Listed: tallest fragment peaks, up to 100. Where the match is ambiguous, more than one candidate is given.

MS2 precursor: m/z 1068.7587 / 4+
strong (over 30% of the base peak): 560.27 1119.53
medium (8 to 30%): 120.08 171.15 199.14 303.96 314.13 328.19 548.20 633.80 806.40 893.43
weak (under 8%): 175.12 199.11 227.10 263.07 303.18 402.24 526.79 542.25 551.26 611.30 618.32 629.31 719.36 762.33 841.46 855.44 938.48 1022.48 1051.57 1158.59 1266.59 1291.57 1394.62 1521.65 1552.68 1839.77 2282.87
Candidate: VVEPSETLTIVSETPTEVHPEPSPSTM(+15.99)DFPESSTTDVQR
Reliability: 90%
Next best: nothing close
Modifications: oxidation on M27 | Mass error: +2.5 ppm | Intensity explained: 87% | Bonds covered: 14 of 38 | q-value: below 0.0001 | Protein match: Protein SON (Son, Q9QX47) | Location: 295-333 | Species: Mus musculus
Ion assignments:
| m/z | ion |
|---|---|
| 120.08 | immonium F |
| 171.15 | a2 |
| 175.12 | y1 |
| 199.11 | int TP |
| 199.14 | b2 |
| 227.10 | int EP |
| 263.07 | int M(+15.99)D |
| 303.18 | y2 |
| 314.13 | int EPS |
| 328.19 | b3 |
| 402.24 | y3 |
| 548.20 | int PSTM(+15.99)D |
| 551.26 | y10-H2O++ |
| 560.27 | y10++ |
| 618.32 | y5 |
| 629.31 | int PSETLT |
| 633.80 | y11++ |
| 719.36 | y6 |
| 806.40 | y7 |
| 855.44 | b8 |
| 893.43 | y8 |
| 938.48 | b9-H2O |
| 1022.48 | y9 |
| 1051.57 | b10-H2O |
| 1119.53 | y10 |
| 1266.59 | y11 |
| 1552.68 | y28++ |

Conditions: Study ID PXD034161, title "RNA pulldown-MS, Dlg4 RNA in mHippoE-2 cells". Derived from Mus musculus. Conditions of this sample: strain: mHippoE-2; material: hippocampal cell line lysate; extract: RNA pulldown, streptavidin-agarose, biotin elution. The proteins had been digested by trypsin. Tandem mass spectra were obtained on Q Exactive HF.